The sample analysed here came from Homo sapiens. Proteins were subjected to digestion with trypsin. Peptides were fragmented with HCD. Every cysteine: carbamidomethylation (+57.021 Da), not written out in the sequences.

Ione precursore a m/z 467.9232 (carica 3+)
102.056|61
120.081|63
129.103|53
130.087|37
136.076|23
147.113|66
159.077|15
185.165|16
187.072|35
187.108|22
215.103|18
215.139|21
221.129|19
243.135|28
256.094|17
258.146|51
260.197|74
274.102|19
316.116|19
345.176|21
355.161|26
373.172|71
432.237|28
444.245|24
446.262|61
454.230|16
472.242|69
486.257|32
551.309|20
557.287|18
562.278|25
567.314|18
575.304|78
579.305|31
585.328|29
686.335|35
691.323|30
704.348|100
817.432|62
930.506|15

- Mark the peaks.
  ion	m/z
y1	147.113
y2	260.197
y4	446.262
y5	575.304
y6	704.348
y7	817.432
b2	215.103
b4	373.172
b5	472.242
b6	585.328
y1-H2O	129.103
y1-NH3	130.087
y6-H2O	686.335
b4-H2O	355.161
b5-H2O	454.230
b6-H2O	567.314
a2	187.108
a4	345.176
a5	444.245
internal TG	159.077
internal EG	187.072
internal LE-CO	215.139
internal LE	243.135
internal DTG-H2O	256.094
internal TGV	258.146
internal DTG	274.102
internal EEG	316.116
imm. E	102.056

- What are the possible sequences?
  VDTGVILEEGELK
Match probability: 99%

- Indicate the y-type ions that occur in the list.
  y1, y2, y4, y5, y6 and y7.

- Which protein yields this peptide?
  Cleavage and polyadenylation specificity factor subunit 2 (CPSF2, Q9P2I0), residues 642 to 654.

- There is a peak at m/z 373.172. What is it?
  Identity of m/z 373.172: b4 - the first 4 residues (VDTG), charge 1+.

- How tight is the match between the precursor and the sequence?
  Calculated m/z: 467.9206; error: +5.6 ppm.